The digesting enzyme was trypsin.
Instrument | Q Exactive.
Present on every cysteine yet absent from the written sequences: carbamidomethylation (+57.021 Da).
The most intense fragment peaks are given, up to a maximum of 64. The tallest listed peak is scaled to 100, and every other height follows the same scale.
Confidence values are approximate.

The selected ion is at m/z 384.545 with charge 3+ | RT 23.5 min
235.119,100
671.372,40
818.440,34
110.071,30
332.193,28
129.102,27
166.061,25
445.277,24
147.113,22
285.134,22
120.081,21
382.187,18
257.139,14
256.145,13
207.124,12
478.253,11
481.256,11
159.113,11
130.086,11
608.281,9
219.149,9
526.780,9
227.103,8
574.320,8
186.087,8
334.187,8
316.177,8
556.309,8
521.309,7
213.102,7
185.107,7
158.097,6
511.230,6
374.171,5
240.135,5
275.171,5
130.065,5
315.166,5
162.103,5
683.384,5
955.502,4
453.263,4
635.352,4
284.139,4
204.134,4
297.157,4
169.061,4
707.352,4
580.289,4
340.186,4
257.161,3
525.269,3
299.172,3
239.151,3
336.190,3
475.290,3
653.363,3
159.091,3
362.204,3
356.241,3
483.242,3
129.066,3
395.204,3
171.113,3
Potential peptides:
* VPHFPEIGQK: 0.99
Modifications: none; Molecular formula: C54H82N14O14; Bond coverage: 9 of 9; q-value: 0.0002
Identified fragments: 147.113 y1+, 275.171 y2+, 332.193 y3+, 445.277 y4+, 574.320 y5+, 671.372 y6+, 336.190 y6++, 818.440 y7+, 955.502 y8+, 478.253 y8++, 526.780 y9++, 334.187 b3+, 481.256 b4+, 707.352 b6+, 129.102 y1-H2O+, 130.086 y1-NH3+, 257.161 y2-H2O+, 315.166 y3-NH3+, 556.309 y5-H2O+, 653.363 y6-H2O+, 316.177 b3-H2O+, 453.263 a4+, 171.113 internal IG, 186.087 internal GQ, 207.124 internal PH-CO, 227.103 internal PE, 235.119 internal PH, 257.139 internal HF-CO, 285.134 internal HF, 299.172 internal IGQ, 340.186 internal PEI, 374.171 internal FPE, 382.187 internal PHF, 511.230 internal HFPE, 525.269 internal PEIGQ, 608.281 internal PHFPE, 110.071 imm. H, 120.081 imm. F